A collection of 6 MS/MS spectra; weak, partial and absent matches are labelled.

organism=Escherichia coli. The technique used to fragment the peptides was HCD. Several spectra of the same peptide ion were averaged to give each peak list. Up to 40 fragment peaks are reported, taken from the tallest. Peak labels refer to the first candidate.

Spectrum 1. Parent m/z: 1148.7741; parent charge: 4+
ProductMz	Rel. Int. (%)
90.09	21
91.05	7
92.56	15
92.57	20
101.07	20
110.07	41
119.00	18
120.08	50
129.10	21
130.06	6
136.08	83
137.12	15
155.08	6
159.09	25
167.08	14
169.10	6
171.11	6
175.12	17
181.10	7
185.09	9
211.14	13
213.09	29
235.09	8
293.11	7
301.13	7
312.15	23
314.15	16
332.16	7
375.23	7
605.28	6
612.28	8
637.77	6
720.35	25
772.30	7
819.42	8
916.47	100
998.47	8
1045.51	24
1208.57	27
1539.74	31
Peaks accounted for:
y1 +R: 175.12
y3 +SI: 375.23
y6 +SEE: 720.35
y7 +V: 819.42
y8 +P: 916.47
y9 +E: 1045.51
y10 +Y: 1208.57
y13 +PSF: 1539.74
internal-PS-18: 167.08
internal-AP: 169.10
internal-PS: 185.09
internal-PL: 211.14
internal-YE: 293.11
internal-YH: 301.13
internal-PSF-18: 314.15
internal-PSF: 332.16
immonium Q: 101.07
immonium H: 110.07
immonium F: 120.08
immonium Y: 136.08
immonium W: 159.09
Proposed peptide: RDGVYHCLICDAPLFHSQTKYDSGCGWPSFYEPVSEESIR (0.60)

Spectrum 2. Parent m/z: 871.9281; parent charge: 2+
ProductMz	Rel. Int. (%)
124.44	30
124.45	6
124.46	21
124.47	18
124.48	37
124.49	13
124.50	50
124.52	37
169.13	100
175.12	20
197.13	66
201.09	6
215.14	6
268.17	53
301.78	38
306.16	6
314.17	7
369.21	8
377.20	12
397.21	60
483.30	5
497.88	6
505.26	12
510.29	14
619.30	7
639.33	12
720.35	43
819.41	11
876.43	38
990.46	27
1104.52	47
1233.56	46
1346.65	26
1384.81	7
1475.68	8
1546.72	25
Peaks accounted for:
y1 +R: 175.12
y2 +M: 306.16
y3 +A: 377.20
y5 +GA: 505.26
y6 +N: 619.30
y7 +T: 720.35
y8 +V: 819.41
y9 +G: 876.43
y11 +NN: 1104.52
y12 +E: 1233.56
y13 +L: 1346.65
y14 +E: 1475.68
y15 +A: 1546.72
b2 +PV: 197.13
b3 +A: 268.17
b4 +E: 397.21
b5 +L: 510.29
b6 +E: 639.33
a2: 169.13
a4: 369.21
internal-AE: 201.09
internal-AEL: 314.17
Proposed peptide: PVAELENNGVTNGAAMR (0.99)
PTMs: none; Species: Escherichia coli

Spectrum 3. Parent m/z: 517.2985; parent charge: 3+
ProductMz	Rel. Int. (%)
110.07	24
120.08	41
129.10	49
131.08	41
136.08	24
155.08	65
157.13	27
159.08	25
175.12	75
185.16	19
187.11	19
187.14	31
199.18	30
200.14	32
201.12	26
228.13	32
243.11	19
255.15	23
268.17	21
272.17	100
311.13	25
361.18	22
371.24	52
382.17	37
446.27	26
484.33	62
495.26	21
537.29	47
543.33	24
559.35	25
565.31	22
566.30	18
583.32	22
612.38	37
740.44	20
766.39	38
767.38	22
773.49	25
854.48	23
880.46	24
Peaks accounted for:
y1 +R: 175.12
y2 +P: 272.17
y3 +V: 371.24
y4 +I: 484.33
y5 +Q: 612.38
y6 +Q: 740.44
y7 +N: 854.48
b7: 583.32
y2-17: 255.15
b4-17: 311.13
b5-17: 382.17
b6-17: 495.26
b7-18: 565.31
b7-17: 566.30
internal-IN-28: 200.14
internal-IN: 228.13
internal-NQ: 243.11
Proposed peptide: QAGAALAINQQIVPR (0.99)
PTMs: none; Species: Escherichia coli

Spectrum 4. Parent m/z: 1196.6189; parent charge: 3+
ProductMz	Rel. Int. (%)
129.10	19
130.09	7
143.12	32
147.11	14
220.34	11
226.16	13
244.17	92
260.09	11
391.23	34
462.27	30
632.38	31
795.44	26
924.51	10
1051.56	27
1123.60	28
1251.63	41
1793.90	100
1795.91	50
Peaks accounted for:
y1 +K: 147.11
y2 +P: 244.17
y3 +F: 391.23
y4 +A: 462.27
y6 +GI: 632.38
y7 +Y: 795.44
y9 +QQ: 1051.56
y11 +EA: 1251.63
y17: 1793.90
y1-18: 129.10
y1-17: 130.09
y2-18: 226.16
internal-GDS: 260.09
Proposed peptide: PN(+0.98)ILYFIKTAGN(+0.98)GQFKAVGDSLEAQQYGIAFPK (0.90)
PTMs: deamidation on N2 and deamidation on N12; Species: Escherichia coli

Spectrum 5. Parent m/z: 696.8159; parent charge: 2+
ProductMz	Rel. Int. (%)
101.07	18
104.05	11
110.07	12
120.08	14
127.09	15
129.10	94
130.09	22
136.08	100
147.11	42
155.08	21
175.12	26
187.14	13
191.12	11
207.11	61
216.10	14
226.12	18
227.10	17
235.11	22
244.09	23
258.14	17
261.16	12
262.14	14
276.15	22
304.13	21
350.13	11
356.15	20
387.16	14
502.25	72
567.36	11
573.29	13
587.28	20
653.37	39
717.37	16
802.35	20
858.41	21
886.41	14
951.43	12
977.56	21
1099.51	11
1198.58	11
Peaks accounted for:
y1 +K: 147.11
y2 +N(+0.98): 262.14
b3 +RDD: 387.16
b5 +VT: 587.28
b8 +PMA: 886.41
y1-18: 129.10
y1-17: 130.09
a8: 858.41
immonium M: 104.05
Proposed peptide: RDDVTPMAMGGN(+0.98)K (0.90)
PTMs: deamidation on N12; Species: Escherichia coli

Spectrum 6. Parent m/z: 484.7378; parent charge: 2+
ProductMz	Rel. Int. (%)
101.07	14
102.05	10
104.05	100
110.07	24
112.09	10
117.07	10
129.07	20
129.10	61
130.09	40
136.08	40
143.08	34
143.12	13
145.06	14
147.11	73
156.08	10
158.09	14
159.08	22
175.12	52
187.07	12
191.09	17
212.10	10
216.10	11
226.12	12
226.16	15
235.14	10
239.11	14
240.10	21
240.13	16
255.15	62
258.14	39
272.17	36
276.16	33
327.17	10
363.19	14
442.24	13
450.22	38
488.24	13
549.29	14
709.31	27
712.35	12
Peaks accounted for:
y1 +K: 147.11
y2 +E: 276.16
y3 +S: 363.19
y4 +S: 450.22
y5 +V: 549.29
y6 +Y: 712.35
y1-18: 129.10
y1-17: 130.09
y2-18: 258.14
b2-18: 239.11
b2-17: 240.10
a1: 101.07
immonium E: 102.05
immonium Y: 136.08
Proposed peptide: QQYVSSEK (0.99)
PTMs: none; Species: Escherichia coli